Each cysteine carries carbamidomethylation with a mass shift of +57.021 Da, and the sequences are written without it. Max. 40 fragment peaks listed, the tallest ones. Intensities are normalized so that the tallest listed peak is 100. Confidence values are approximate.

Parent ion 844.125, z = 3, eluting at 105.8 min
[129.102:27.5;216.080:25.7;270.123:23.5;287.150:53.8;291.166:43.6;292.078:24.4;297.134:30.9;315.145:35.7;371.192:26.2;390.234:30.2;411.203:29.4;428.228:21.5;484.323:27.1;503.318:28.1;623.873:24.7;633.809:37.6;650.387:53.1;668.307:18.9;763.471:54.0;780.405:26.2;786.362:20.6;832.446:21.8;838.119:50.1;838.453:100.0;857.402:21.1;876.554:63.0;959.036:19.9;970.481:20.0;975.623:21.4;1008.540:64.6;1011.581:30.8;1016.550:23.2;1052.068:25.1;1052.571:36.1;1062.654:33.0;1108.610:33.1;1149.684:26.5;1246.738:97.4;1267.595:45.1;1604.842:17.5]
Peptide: QWLADALKENDPSSVLLFLVGSK - 0.99
Molecular formula: C116H184N28O35
Calculated mass: 2529.3479 Da
Explained intensity: 80%
Protein match: Ras-related protein Rab-34 (RAB34, Q9BZG1)
Residues: 145-167
Neutral mass: 2529.353 Da
Order taken from the database: Q1-W2, A6-K8, E9-D11, G21-K23
Peak annotations: 291.166 -> y3; 390.234 -> y4; 503.318 -> y5; 650.387 -> y6; 763.471 -> y7; 876.554 -> y8; 975.623 -> y9; 1062.654 -> y10; 1149.684 -> y11; 1246.738 -> y12; 623.873 -> y12++; 1604.842 -> y15; 959.036 -> y18++; 1016.550 -> y19++; 1052.068 -> y20++; 1108.610 -> y21++; 315.145 -> b2; 428.228 -> b3; 129.102 -> y1-H2O; 297.134 -> b2-H2O; 411.203 -> b3-NH3; 668.307 -> b6-NH3; 780.405 -> b7-H2O; 1267.595 -> b11-NH3; 633.809 -> b11-H2O++; 287.150 -> a2; 838.119 -> prec-H2O+++; 838.453 -> prec-NH3+++; 371.192 -> internal LADA; 1052.571 -> y20++ iso1

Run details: The sample is from Homo sapiens. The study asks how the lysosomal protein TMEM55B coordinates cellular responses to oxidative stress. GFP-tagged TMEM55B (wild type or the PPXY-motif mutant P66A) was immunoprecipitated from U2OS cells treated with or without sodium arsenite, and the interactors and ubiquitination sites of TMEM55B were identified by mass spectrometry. Experimental condition: strain: U2OS; material: cells; genotype: overexpression of TMEM55B-GFP; extract: GFP immunoprecipitation, gel bands. The sample was digested using trypsin. MS/MS on Orbitrap Fusion Lumos, fragmentation by HCD.